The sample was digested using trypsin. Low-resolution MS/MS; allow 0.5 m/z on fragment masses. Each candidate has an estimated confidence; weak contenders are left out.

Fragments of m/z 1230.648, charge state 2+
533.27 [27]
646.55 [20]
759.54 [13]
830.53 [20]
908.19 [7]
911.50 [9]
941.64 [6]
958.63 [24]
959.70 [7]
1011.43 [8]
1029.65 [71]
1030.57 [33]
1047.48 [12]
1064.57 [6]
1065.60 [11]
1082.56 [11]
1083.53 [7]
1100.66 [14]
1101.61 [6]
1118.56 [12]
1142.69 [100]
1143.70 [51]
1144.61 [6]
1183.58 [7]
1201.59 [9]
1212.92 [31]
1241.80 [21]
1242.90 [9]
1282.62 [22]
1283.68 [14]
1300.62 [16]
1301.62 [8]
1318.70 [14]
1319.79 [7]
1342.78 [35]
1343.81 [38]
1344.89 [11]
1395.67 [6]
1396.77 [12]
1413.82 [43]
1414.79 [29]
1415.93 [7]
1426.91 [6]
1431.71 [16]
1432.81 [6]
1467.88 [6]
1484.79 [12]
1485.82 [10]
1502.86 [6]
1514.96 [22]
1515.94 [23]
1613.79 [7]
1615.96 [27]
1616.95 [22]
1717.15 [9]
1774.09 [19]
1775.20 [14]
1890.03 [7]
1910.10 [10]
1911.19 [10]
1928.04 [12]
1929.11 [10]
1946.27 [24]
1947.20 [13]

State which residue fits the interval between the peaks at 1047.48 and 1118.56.
The residue matching the gap of 71.08 is alanine (A), residue mass 71.04.

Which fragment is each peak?
533.27,y5
646.55,y6 +I
759.54,y7 +L
830.53,y8 +A
958.63,y9 +Q
1029.65,y10 +A
1142.69,y11 +L
1241.80,y12 +V
1342.78,y13 +T
1413.82,y14 +A
1514.96,y15 +T
1615.96,y16 +T
1717.15,y17 +T
1774.09,y18 +G
1946.27,y20 +GD
1065.60,y22^2 +IA
1047.48,b11
1118.56,b12 +A
1318.70,b14 +TV
1431.71,b15 +L
1502.86,b16 +A
1928.04,b20
941.64,y9-NH3
1396.77,y14-NH3
1201.59,b13-H2O
1300.62,b14-H2O
1484.79,b16-H2O
1613.79,b17-NH3
1910.10,b20-H2O
959.70,y9 iso1
1030.57,y10 iso1
1143.70,y11 iso1
1242.90,y12 iso1
1319.79,b14 iso1
1414.79,y14 iso1
1432.81,b15 iso1
1485.82,b16-H2O iso1
1515.94,y15 iso1
1616.95,y16 iso1
1775.20,y18 iso1
1911.19,b20-H2O iso1
1947.20,y20 iso1

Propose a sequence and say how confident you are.
TNDIAGDGTTTATVLAQALITEGVK
Probability: 0.99
Not ruled out: none close